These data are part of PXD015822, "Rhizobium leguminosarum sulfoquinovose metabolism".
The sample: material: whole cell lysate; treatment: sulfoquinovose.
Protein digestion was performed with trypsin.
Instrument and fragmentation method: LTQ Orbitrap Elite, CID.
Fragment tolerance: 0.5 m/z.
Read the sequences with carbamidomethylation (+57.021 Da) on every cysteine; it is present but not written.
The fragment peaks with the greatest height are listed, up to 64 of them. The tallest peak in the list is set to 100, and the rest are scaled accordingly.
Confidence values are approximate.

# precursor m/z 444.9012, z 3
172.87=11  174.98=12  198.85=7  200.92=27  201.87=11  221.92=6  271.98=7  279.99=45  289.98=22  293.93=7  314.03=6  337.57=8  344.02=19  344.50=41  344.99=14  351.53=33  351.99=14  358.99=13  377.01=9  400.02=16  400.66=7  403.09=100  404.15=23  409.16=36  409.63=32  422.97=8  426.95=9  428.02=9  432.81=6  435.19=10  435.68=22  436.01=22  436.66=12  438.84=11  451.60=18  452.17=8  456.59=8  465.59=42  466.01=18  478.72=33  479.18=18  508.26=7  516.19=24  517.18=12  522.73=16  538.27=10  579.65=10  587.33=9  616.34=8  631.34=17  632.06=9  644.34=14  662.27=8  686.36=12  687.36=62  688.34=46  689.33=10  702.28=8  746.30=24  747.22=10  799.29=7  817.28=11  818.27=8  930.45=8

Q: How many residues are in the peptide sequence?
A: 11 residues in total.

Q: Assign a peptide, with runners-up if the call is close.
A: (pyro)-QKHPIDDILDR
Estimated confidence: 0.99
Not ruled out: none in contention

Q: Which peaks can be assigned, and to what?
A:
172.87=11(unassigned)  174.98=12(y1)  198.85=7(unassigned)  200.92=27(unassigned)  201.87=11(unassigned)  221.92=6(unassigned)  271.98=7(y2-H2O)  279.99=45(unassigned)  289.98=22(y2)  293.93=7(b5 2+)  314.03=6(unassigned)  337.57=8(unassigned)  344.02=19(unassigned)  344.50=41(unassigned)  344.99=14(unassigned)  351.53=33(b6 2+)  351.99=14(unassigned)  358.99=13(unassigned)  377.01=9(b3)  400.02=16(unassigned)  400.66=7(unassigned)  403.09=100(y3)  404.15=23(y3 iso1)  409.16=36(b7 2+)  409.63=32(unassigned)  422.97=8(unassigned)  426.95=9(unassigned)  428.02=9(unassigned)  432.81=6(unassigned)  435.19=10(unassigned)  435.68=22(unassigned)  436.01=22(unassigned)  436.66=12(unassigned)  438.84=11(precursor-H2O 3+)  451.60=18(unassigned)  452.17=8(unassigned)  456.59=8(b8-H2O 2+)  465.59=42(b8 2+)  466.01=18(unassigned)  478.72=33(y8 2+)  479.18=18(unassigned)  508.26=7(unassigned)  516.19=24(y4)  517.18=12(unassigned)  522.73=16(b9 2+)  538.27=10(unassigned)  579.65=10(b10 2+)  587.33=9(b5)  616.34=8(unassigned)  631.34=17(y5)  632.06=9(unassigned)  644.34=14(unassigned)  662.27=8(unassigned)  686.36=12(unassigned)  687.36=62(unassigned)  688.34=46(unassigned)  689.33=10(unassigned)  702.28=8(b6)  746.30=24(y6)  747.22=10(y6 iso1)  799.29=7(b7-H2O)  817.28=11(b7)  818.27=8(unassigned)  930.45=8(b8)

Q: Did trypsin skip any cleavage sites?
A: Missed after K2; count 1.

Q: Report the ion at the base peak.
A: m/z 403.09 is labelled y3, which refers to the last 3 residues (LDR), charge 1+.

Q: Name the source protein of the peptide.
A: Glutamate synthase [NADPH] large chain (gltB, A0A7K3VPY9, Rhizobium leguminosarum), residues 1284 to 1294; the same sequence is also encoded elsewhere (other genes: 11).